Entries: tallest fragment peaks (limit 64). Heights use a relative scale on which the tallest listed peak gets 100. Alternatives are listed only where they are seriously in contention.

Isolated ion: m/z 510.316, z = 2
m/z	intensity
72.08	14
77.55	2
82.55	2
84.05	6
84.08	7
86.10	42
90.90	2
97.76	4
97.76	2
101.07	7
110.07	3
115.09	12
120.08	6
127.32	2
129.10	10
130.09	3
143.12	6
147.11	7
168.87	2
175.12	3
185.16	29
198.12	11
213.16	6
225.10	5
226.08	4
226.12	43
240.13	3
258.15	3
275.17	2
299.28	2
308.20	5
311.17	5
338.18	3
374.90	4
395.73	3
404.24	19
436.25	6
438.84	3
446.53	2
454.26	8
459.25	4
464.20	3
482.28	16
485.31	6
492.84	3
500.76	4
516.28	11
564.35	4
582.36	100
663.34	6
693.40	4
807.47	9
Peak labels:
147.11 → y1
275.17 → y2
485.31 → y4
582.36 → y5
807.47 → y7
404.24 → y7²⁺
213.16 → b2
129.10 → y1-H2O
130.09 → y1-NH3
258.15 → y2-NH3
693.40 → y6-NH3
395.73 → y7-NH3²⁺
185.16 → a2
198.12 → internal PQ-CO
226.12 → internal PQ
308.20 → internal PPL
72.08 → imm. V
84.05 → imm. Q-NH3
84.08 → imm. K-NH3
86.10 → imm. L/I
101.07 → imm. Q
Likeliest peptide: IVPQPPLQK
Match confidence: 0.99
Also possible: none
Modified residues: none | Theoretical neutral mass: 1018.6175 Da | Bonds covered: 5 of 8 | Measured neutral mass: 1018.617 Da | Order not shown by the fragments: I1-V2, P3-Q4, P6-L7

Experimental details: The sample was taken from Homo sapiens. The sample: material: primary CD4 T cells; extract: anti-PKCθ immunoprecipitation. The digest was prepared with trypsin.